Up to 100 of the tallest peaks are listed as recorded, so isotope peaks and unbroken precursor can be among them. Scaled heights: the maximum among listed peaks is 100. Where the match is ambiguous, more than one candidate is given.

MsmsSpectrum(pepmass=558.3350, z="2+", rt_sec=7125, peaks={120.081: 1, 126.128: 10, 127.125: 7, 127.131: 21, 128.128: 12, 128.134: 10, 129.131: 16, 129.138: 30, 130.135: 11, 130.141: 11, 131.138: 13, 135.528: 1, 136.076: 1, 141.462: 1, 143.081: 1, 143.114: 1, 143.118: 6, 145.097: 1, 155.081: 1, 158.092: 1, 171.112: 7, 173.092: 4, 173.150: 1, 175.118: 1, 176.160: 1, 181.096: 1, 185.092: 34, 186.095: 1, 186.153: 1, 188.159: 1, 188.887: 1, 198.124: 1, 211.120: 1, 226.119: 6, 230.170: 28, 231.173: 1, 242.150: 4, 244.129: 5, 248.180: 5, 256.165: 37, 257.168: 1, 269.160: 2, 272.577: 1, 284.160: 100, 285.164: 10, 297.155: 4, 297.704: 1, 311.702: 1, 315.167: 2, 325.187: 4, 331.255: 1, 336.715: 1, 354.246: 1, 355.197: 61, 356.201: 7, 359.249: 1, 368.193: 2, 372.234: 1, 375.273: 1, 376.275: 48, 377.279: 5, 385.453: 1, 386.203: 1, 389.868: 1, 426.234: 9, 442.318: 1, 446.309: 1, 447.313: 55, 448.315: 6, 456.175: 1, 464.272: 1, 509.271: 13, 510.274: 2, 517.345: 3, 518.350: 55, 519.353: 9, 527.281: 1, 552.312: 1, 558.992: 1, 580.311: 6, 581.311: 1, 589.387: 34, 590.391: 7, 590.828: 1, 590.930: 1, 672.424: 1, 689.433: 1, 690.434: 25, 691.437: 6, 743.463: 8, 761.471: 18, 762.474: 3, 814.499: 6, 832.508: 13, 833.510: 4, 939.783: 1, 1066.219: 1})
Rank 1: (+42.01)-AAVAATAAAK(+229.16)
Probability correct: 99%
Formula: C46[13C]4H87N12[15N]O15 | Monoisotopic mass: 1114.6549 Da | Matched intensity: 94% | Backbone bonds with an ion: 8 of 9 | Protein: Very-long-chain (3R)-3-hydroxyacyl-CoA dehydratase 2 (HACD2, Q6Y1H2) | Protein positions: 2-11 | Measured neutral mass: 1114.655 Da | Order not shown by the fragments: A1-A2
Labelled peaks: 376.275 -> y1, 447.313 -> y2, 518.350 -> y3, 589.387 -> y4, 690.434 -> y5, 761.471 -> y6, 832.508 -> y7, 185.092 -> b2, 284.160 -> b3, 355.197 -> b4, 426.234 -> b5, 527.281 -> b6, 359.249 -> y1-NH3, 672.424 -> y5-H2O, 336.715 -> y5-H2O++, 743.463 -> y6-H2O, 372.234 -> y6-H2O++, 814.499 -> y7-H2O, 509.271 -> b6-H2O, 580.311 -> b7-H2O, 256.165 -> a3, 143.081 -> int AA, 143.118 -> int AV-CO, 145.097 -> int AT-CO, 155.081 -> int AT-H2O, 171.112 -> int AV, 173.092 -> int AT, 226.119 -> int AAT-H2O, 242.150 -> int AVA, 244.129 -> int AAT, 315.167 -> int AATA, 230.170 -> intact tag, 126.128 -> reporter ion, 127.125 -> reporter ion, 127.131 -> reporter ion, 128.128 -> reporter ion, 128.134 -> reporter ion, 129.131 -> reporter ion, 129.138 -> reporter ion, 130.135 -> reporter ion, 130.141 -> reporter ion, 131.138 -> reporter ion, 186.095 -> b2 M+1, 231.173 -> intact tag M+1, 257.168 -> a3 M+1, 285.164 -> b3 M+1, 356.201 -> b4 M+1, 377.279 -> y1 M+1, 448.315 -> y2 M+1, 510.274 -> b6-H2O M+1, 519.353 -> y3 M+1, 581.311 -> b7-H2O M+1, 590.391 -> y4 M+1, 691.437 -> y5 M+1, 762.474 -> y6 M+1, 833.510 -> y7 M+1

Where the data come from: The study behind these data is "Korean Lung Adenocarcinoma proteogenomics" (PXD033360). The sample was prepared from Homo sapiens. Recorded for this sample: material: lung tissue; clinical group: never-smoker lung adenocarcinoma without EGFR or ALK alteration; extract: tryptic peptides, high-pH reversed-phase fraction, global proteome; fraction: 5. Digested with trypsin. Setup: Q Exactive, HCD.